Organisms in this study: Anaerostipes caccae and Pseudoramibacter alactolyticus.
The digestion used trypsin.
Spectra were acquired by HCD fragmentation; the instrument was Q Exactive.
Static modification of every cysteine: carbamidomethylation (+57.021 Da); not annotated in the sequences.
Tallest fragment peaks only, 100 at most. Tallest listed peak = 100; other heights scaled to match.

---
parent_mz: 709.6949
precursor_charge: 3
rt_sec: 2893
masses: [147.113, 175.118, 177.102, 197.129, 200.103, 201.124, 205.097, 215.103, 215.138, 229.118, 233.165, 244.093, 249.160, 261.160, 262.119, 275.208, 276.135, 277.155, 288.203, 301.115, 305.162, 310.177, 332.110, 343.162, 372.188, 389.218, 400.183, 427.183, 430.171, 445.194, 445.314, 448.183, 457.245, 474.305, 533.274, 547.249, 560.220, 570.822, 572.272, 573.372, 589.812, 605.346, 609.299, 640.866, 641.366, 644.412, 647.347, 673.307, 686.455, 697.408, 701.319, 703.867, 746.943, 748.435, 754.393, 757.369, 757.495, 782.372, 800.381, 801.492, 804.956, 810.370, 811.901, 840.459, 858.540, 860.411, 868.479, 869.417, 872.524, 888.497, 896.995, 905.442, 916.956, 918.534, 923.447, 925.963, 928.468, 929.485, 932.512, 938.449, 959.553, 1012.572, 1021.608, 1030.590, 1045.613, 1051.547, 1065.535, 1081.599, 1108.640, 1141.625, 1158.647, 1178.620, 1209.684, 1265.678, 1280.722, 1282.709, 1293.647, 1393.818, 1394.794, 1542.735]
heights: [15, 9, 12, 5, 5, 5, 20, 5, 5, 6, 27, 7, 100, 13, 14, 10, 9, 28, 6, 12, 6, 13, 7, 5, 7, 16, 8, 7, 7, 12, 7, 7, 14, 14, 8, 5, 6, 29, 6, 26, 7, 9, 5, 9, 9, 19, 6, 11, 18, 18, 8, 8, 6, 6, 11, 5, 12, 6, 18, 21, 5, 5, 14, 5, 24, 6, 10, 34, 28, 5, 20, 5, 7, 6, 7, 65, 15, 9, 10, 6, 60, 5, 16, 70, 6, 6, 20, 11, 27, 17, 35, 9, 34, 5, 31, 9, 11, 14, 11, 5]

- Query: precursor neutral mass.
  2126.063 Da = 3 × (m/z − 1.00728).

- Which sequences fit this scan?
  YIIDDTLDIHKVEDFYK (very high)

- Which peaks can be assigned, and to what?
  147.113: y1 +K
310.177: y2 +Y
457.245: y3 +F
572.272: y4 +D
701.319: y5 +E
800.381: y6 +V
928.468: y7 +K
1065.535: y8 +H
533.274: y8^2
1178.620: y9 +I
589.812: y9^2
1293.647: y10 +D
703.867: y11^2 +L
754.393: y12^2 +T
811.901: y13^2 +D
869.417: y14^2 +D
925.963: y15^2 +I
277.155: b2 +YI
782.372: y6-H2O
860.411: y14-H2O^2
916.956: y15-H2O^2
249.160: a2
332.110: int. DDT
445.194: int. IDDT
Probably mixed in: LFQASADLVSVIR, 2+, precursor 709.91. Ions: y1 175.118, b2 261.160, y2 288.203, b3 389.218, y4 474.305, y5 573.372, y6 686.455, y8 872.524, y9 959.553, y10 1030.590, y11 1158.647